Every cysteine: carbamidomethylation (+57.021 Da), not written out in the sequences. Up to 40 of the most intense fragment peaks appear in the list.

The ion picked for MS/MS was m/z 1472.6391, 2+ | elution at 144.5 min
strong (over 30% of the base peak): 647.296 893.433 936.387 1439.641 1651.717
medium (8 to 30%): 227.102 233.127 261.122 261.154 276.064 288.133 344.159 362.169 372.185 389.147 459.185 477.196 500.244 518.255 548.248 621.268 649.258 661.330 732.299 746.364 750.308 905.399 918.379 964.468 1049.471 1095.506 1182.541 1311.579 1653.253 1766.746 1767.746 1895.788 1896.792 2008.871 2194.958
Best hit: ICDPYTWLEDPDGAESMAFVEEQNK
How sure: very high, 99%
Other candidates: none found
Modified residues: only the fixed ones
Calculated mass: 2943.2579 Da
Precursor mass error: +2.0 ppm
Explained intensity: 94%
Bond coverage: 17 of 24
Taxon: Sparus aurata
Order not shown by the fragments: I1-D3, P4-Y5, P11-D12, G13-A14, E22-Q23, N24-K25
Ions assigned:
- 233.127: int(PY-28)
- 261.122: int(PY)
- 261.154: y2
- 276.064: int(CD)
- 288.133: int(TW)
- 344.159: int(PYT-18)
- 362.169: int(PYT)
- 372.185: y3-17
- 389.147: b3
- 477.196: int(DPYT)
- 500.244: y4-18
- 518.255: y4
- 548.248: int(PYTW)
- 621.268: a5
- 647.296: y5
- 649.258: b5
- 661.330: int(PYTWL)
- 732.299: b6-18
- 746.364: y6
- 750.308: b6
- 893.433: y7
- 918.379: b7-18
- 936.387: b7
- 964.468: y8
- 1049.471: b8
- 1095.506: y9
- 1182.541: y10
- 1311.579: y11
- 1439.641: y13
- 1651.717: y15
- 1766.746: y16
- 1767.746: y16 isotope
- 1895.788: y17
- 1896.792: y17 isotope
- 2008.871: y18
- 2194.958: y19

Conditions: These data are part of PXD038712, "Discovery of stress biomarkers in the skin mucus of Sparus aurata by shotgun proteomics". Species of origin: Sparus aurata. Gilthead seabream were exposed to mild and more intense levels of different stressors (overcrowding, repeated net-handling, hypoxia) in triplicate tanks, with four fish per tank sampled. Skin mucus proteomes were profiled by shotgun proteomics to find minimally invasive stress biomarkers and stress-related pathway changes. Experimental condition: material: skin mucus; treatment: hypoxia. Digest: trypsin. MS/MS acquired on Q Exactive.